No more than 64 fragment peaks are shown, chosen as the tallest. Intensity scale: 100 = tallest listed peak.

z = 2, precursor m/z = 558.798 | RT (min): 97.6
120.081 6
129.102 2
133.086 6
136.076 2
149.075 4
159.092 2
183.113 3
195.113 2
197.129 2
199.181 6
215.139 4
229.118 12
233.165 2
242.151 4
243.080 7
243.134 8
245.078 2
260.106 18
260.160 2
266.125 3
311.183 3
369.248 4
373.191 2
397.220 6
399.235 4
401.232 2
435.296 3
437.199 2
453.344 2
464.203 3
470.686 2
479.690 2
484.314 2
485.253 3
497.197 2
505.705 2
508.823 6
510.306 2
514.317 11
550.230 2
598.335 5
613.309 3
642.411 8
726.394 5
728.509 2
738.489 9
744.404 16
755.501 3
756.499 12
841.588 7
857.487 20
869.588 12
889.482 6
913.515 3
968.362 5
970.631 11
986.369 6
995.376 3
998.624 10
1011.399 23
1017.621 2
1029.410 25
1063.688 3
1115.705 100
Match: MQISFIHQL (0.99)
Calculated monoisotopic mass: 1115.5798 Da; Matched intensity: 21%
Peak identities:
260.160: y2
397.220: y3
510.306: y4
744.404: y6
857.487: y7
260.106: b2
373.191: b3
242.151: y2-H2O
243.134: y2-NH3
726.394: y6-H2O
243.080: b2-NH3
120.081: imm. F

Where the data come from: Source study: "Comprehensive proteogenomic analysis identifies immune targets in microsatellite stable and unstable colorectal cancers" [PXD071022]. Sample origin: Homo sapiens. Sample details: material: primary tumor tissue (rectum); clinical group: rectum adenocarcinoma; extract: HLA class I peptides (W6/32 immunoprecipitation). The peptides were measured without protease digestion. Tandem mass spectra were obtained on Orbitrap Ascend.